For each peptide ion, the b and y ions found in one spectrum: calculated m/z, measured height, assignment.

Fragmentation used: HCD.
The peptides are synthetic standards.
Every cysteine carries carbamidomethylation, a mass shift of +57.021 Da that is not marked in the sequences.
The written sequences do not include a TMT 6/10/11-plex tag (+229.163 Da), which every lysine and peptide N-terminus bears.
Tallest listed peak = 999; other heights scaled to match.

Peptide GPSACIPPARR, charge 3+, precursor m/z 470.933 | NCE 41
166.114=10 <y(2)²⁺>
175.119=899 <y(1)>
250.159=200 <y(4)²⁺>
287.192=180 <b(1)>
298.685=420 <y(5)²⁺>
331.220=20 <y(2)>
384.244=20 <b(2)>
402.257=20 <y(3)>
470.761=20 <y(8)²⁺>
471.276=669 <b(3)>
499.310=370 <y(4)>
542.314=999 <b(4)>
562.803=40 <y(10)²⁺>
596.363=599 <y(5)>
702.344=749 <b(5)>
709.447=30 <y(6)>
815.428=70 <b(6)>
869.477=10 <y(7)>

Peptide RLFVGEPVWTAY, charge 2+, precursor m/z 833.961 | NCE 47
182.081=340 <y(1)>
253.118=70 <y(2)>
386.271=280 <b(1)>
466.282=539 <b(6)²⁺>
499.355=60 <b(2)>
514.808=999 <b(7)²⁺>
564.342=60 <b(8)²⁺>
646.424=190 <b(3)>
736.366=40 <y(6)>
745.492=100 <b(4)>
802.514=240 <b(5)>
931.556=629 <b(6)>
1028.609=130 <b(7)>
1127.677=90 <b(8)>

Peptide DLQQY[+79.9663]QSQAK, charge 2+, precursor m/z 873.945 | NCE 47
345.197=999 <b(1)>
376.276=230 <y(1)>
447.313=170 <y(2)>
458.281=270 <b(2)>
575.371=60 <y(3)>
586.340=290 <b(3)>
662.403=90 <y(4)>
714.398=200 <b(4)>
790.462=30 <y(5)>
957.428=30 <b(5)>

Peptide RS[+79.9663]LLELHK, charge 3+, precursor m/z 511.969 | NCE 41
193.639=150 <b(1)²⁺>
257.171=789 <y(2)²⁺>
277.138=350 <b(2)²⁺>
313.713=110 <y(3)²⁺>
333.681=50 <b(3)²⁺>
376.276=999 <y(1)>
378.234=20 <y(4)²⁺>
386.271=140 <b(1)>
390.223=70 <b(4)²⁺>
434.776=10 <y(5)²⁺>
454.744=190 <b(5)²⁺>
511.286=20 <b(6)²⁺>
513.335=569 <y(2)>
626.419=150 <y(3)>
755.461=80 <y(4)>
868.545=20 <y(5)>
981.629=10 <y(6)>

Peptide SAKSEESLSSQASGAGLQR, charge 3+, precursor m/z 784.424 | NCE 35
175.119=493 <y(1)>
303.178=84 <y(2)>
317.202=144 <b(1)>
373.252=120 <b(3)²⁺>
388.239=96 <b(2)>
416.262=36 <y(3)>
416.768=72 <b(4)²⁺>
473.283=169 <y(4)>
481.290=409 <b(5)²⁺>
544.320=96 <y(5)>
545.811=722 <b(6)²⁺>
589.327=927 <b(7)²⁺>
601.342=277 <y(6)>
645.869=602 <b(8)²⁺>
688.374=602 <y(7)>
689.385=770 <b(9)²⁺>
732.901=277 <b(10)²⁺>
745.497=48 <b(3)>
759.411=674 <y(8)>
796.930=470 <b(11)²⁺>
832.449=349 <b(12)²⁺>
875.965=156 <b(13)²⁺>
887.469=277 <y(9)>
904.476=156 <b(14)²⁺>
939.994=120 <b(15)²⁺>
961.572=60 <b(5)>
968.505=229 <b(16)²⁺>
974.501=505 <y(10)>
982.516=72 <y(17)²⁺>
1018.034=120 <y(18)²⁺>
1025.047=36 <b(17)²⁺>
1061.533=999 <y(11)>
1089.076=265 <b(18)²⁺>
1174.617=180 <y(12)>
1177.646=96 <b(7)>
1261.650=337 <y(13)>
1290.731=60 <b(8)>
1377.763=48 <b(9)>
1390.692=205 <y(14)>
1464.795=36 <b(10)>
1519.735=60 <y(15)>
1592.853=12 <b(11)>
1606.767=120 <y(16)>
1878.981=12 <b(15)>

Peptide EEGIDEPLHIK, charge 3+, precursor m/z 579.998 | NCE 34
313.713=959 <y(3)²⁺>
359.213=50 <b(1)>
370.255=60 <y(4)²⁺>
376.276=759 <y(1)>
418.781=370 <y(5)²⁺>
483.303=180 <y(6)²⁺>
488.255=80 <b(2)>
489.360=999 <y(2)>
540.816=20 <y(7)²⁺>
545.277=110 <b(3)>
625.317=260 <b(9)²⁺>
626.419=509 <y(3)>
658.361=160 <b(4)>
681.859=50 <b(10)²⁺>
690.390=20 <y(10)²⁺>
739.503=110 <y(4)>
773.388=729 <b(5)>
836.556=70 <y(5)>
902.430=639 <b(6)>
999.483=60 <b(7)>
1112.567=320 <b(8)>

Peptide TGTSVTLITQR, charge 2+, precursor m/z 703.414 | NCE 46
175.119=999 <y(1)>
303.178=150 <y(2)>
331.218=240 <b(1)>
388.239=160 <b(2)>
404.225=140 <y(3)>
489.287=320 <b(3)>
517.309=90 <y(4)>
576.319=969 <b(4)>
630.393=100 <y(5)>
675.387=659 <b(5)>
731.441=100 <y(6)>
776.435=779 <b(6)>
830.509=40 <y(7)>
889.519=170 <b(7)>
917.541=60 <y(8)>
1075.611=60 <y(10)>

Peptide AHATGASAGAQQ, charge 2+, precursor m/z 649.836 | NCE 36
147.076=250 <y(1)>
275.135=140 <y(2)>
301.207=100 <b(1)>
369.708=380 <b(6)²⁺>
413.224=420 <b(7)²⁺>
438.266=250 <b(2)>
448.743=260 <b(8)²⁺>
477.254=999 <b(9)²⁺>
509.303=230 <b(3)>
512.772=120 <b(10)²⁺>
610.351=100 <b(4)>
667.372=110 <b(5)>
738.410=240 <b(6)>
825.442=230 <b(7)>
896.479=140 <b(8)>
953.500=460 <b(9)>
1024.537=300 <b(10)>
1152.596=120 <b(11)>

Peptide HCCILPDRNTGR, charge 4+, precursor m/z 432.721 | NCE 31
175.119=80 <y(1)>
184.118=130 <b(1)²⁺>
232.140=20 <y(2)>
264.134=80 <b(2)²⁺>
272.475=30 <y(7)³⁺>
302.170=270 <y(5)²⁺>
333.188=30 <y(3)>
344.149=330 <b(3)²⁺>
359.683=30 <y(6)²⁺>
367.229=370 <b(1)>
400.691=110 <b(4)²⁺>
408.210=999 <y(7)²⁺>
447.231=50 <y(4)>
454.552=70 <y(11)³⁺>
457.233=30 <b(5)²⁺>
464.752=689 <y(8)²⁺>
521.294=500 <y(9)²⁺>
527.260=120 <b(2)>
601.309=330 <y(10)²⁺>
603.332=10 <y(5)>
681.324=140 <y(11)²⁺>
687.290=140 <b(3)>
800.375=70 <b(4)>
815.412=20 <y(7)>
913.459=20 <b(5)>